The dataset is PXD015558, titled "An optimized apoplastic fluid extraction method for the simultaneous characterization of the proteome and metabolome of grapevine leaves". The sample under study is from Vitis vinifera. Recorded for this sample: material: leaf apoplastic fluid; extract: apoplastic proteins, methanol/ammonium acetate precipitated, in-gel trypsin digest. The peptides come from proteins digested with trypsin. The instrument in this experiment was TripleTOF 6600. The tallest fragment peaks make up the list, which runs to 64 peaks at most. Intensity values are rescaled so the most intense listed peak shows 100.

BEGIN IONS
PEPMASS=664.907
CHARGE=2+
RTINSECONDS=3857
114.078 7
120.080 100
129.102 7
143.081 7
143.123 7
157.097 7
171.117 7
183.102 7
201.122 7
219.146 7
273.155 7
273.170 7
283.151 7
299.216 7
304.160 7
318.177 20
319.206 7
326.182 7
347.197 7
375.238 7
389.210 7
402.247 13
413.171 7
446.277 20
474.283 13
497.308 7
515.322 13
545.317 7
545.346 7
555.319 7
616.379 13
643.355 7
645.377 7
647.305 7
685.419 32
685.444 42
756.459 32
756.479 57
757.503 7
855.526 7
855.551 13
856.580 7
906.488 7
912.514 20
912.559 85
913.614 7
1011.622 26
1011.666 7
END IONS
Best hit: GLFVGVAGLIGLGR (99%)
Mods: none
Matched intensity: 60%
Cleavages seen: 8 of 13
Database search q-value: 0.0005
Measured neutral mass: 1327.799 Da
Matched peaks: 120.08 is imm F; 912.56 is y10; 756.48 is y8; 685.44 is y7; 1011.62 is y11; 318.18 is b3; 446.28 is a5; 402.25 is y4; 474.28 is b5; 515.32 is y5; 855.55 is y9; 129.10 is internal VG-CO; 143.12 is a2; 157.10 is internal VG; 171.12 is b2; 555.32 is b6-H2O